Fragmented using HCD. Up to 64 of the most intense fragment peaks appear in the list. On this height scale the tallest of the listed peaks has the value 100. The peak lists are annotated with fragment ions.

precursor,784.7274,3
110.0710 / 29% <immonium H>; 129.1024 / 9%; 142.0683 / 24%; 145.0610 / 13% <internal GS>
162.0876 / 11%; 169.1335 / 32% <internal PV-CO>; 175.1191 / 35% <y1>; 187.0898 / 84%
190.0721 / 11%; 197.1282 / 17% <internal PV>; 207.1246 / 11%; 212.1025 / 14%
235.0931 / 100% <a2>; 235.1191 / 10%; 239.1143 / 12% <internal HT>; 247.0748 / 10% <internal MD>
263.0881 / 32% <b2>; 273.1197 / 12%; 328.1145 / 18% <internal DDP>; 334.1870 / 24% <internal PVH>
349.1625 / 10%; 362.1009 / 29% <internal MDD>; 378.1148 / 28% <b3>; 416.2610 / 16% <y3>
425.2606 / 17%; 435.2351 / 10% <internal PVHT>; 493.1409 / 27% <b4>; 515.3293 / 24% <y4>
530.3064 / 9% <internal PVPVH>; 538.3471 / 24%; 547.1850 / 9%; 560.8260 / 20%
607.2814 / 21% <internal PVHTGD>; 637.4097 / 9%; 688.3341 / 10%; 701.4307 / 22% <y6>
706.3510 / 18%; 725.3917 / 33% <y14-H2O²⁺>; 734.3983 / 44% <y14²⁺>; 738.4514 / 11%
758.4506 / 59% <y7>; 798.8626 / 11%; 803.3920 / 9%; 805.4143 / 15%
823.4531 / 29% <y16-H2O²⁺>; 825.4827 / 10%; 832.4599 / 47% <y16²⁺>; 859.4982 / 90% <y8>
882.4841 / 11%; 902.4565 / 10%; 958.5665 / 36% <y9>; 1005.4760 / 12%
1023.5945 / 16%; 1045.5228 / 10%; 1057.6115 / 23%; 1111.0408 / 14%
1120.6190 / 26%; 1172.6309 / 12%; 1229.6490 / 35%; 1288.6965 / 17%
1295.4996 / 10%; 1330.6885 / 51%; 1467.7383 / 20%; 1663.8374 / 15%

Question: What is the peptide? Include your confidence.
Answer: MMDDPVPVHTGDVVTGSVVLQR (almost certain)

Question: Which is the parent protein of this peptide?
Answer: Protein arginine N-methyltransferase 2 (PRMT2, P55345), residues 376 to 397.